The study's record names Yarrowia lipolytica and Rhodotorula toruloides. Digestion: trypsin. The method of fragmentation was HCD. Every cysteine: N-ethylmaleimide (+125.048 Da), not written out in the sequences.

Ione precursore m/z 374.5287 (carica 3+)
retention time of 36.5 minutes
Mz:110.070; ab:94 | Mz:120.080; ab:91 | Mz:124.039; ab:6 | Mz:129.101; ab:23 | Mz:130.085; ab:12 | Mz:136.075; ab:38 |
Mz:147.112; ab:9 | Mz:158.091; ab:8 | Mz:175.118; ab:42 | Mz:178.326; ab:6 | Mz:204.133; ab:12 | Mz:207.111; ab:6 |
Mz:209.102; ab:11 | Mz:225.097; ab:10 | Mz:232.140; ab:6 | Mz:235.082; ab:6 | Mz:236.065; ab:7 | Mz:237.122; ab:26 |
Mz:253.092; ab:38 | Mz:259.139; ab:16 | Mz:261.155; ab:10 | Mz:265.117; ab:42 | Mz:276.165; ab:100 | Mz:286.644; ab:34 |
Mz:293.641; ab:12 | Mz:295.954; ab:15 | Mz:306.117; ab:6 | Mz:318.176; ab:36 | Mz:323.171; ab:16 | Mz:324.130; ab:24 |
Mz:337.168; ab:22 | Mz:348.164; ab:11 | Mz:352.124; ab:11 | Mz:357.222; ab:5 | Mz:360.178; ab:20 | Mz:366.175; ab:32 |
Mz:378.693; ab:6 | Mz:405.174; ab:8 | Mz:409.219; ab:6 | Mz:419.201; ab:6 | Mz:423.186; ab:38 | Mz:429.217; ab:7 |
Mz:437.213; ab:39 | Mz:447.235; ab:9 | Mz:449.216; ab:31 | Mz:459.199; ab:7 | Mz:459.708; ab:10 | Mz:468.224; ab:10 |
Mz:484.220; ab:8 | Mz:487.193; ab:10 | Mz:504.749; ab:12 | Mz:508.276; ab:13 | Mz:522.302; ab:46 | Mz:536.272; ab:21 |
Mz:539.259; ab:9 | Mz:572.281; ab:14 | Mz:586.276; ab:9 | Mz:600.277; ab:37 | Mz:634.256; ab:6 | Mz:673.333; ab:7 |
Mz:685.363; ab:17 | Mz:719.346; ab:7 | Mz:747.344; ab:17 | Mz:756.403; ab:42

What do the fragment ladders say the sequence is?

The 3+ precursor at m/z 374.5287 corresponds to a neutral mass of 1120.564 Da.

y ions, from the C-terminus, starting at water plus a proton (19.018):
y1 175.118: +156.100 = R
y2 276.165: +101.047 = T
y4 522.302: +246.137 = maybe F + V; order not shown
y5 685.363: +163.061 = Y
y6 756.403: +71.040 = A
Spacing between the final y ion and MH+: 365.17 = a gap, left open

b fragments, read from the N-terminus, starting with one proton (1.007):
b? 366.175: +365.168 = a gap, left open
b? 437.213: +71.038 = A
b? 600.277: +163.064 = Y
b? 747.344: +147.067 = F
Whole peptide (MH+, less water) minus the last b ion: 356.22 = a gap, left open

Across the two ladders, b 747.344 to the complement of y 276.165: 99.07 = V

Sequence with mass gaps: [gap 365.168]AYFVTR.

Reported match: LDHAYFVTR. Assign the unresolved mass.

365.168 Da is LDH, whose residues add up to 365.170.
Calculated mass 1120.567 Da; observed 1120.564 Da.

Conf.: 99%
Annotation:
Imm-H: 110.070
Imm-F: 120.080
Imm-Y: 136.075
y1-NH3: 158.091
y1: 175.118
int(HA): 209.102
int(DH-CO): 225.097
int(DH): 253.092
y2-NH3: 259.139
y2: 276.165
int(DHA): 324.130
b3-H2O: 348.164
y3-H2O: 357.222
b3: 366.175
a4: 409.219
b4-H2O: 419.201
b4: 437.213
y7^2+: 447.235
int(DHAY): 487.193
y8^2+: 504.749
y4: 522.302
a5: 572.281
b5: 600.277
y5: 685.363
a6: 719.346
b6: 747.344
y6: 756.403